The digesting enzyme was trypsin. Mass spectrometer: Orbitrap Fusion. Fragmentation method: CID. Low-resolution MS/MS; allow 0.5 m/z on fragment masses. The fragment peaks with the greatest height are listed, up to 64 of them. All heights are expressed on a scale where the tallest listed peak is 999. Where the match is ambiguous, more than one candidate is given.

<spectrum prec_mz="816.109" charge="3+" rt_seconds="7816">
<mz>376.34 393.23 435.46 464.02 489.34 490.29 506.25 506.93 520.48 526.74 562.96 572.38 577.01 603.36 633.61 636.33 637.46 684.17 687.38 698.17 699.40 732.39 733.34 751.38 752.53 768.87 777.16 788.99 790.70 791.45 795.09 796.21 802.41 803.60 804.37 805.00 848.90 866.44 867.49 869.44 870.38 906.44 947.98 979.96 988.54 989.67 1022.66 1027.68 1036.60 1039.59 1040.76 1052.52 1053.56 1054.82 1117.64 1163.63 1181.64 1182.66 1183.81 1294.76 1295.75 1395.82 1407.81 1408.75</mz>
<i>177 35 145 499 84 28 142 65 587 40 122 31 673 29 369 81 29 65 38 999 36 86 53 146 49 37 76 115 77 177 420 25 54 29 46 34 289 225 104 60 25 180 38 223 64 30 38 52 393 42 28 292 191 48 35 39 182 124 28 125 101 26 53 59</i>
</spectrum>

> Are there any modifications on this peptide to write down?
Yes, the peptide bears a TMT 6/10/11-plex tag on the N-terminus, oxidation on M14 and a TMT 6/10/11-plex tag on K16.

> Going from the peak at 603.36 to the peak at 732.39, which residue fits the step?
The gap equals 129.03 and corresponds to glutamate (E), which has a residue mass of 129.04.

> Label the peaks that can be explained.
y1 +K(+229.16) 376.34, y2 +L 489.34, y3 +M(+15.99) 636.33, y4 +D 751.38, y5 +D 866.44, y6 +W 1052.52, y7 +E 1181.64, y8 +L 1294.76, y9 +I 1407.81, b1 +(+229.16)-Y 393.23, b3 +PI 603.36, b4 +E 732.39, b5 +H 869.44, b5²⁺ 435.46, b6²⁺ +G 464.02, b7 +I 1039.59, b7²⁺ 520.48, b8²⁺ +I 577.01, b9²⁺ +L 633.61, b10²⁺ +E 698.17, b13²⁺ +WDD 906.44, b14²⁺ +M(+15.99) 979.96, y7-H2O 1163.63, b12²⁺ or y12-H2O²⁺ 848.90, y3 isotope 637.46, y4 isotope 752.53, y5 isotope 867.49, b5 isotope 870.38, b7 isotope 1040.76, y6 isotope 1053.56, y7 isotope 1182.66, y8 isotope 1295.75

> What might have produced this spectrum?
(+229.16)-YPIEHGIILEWDDM(+15.99)LK(+229.16), 0.99

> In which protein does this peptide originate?
Actin 2 (PAPYR_5869, A0ABQ8UGT6), residues 156 to 171.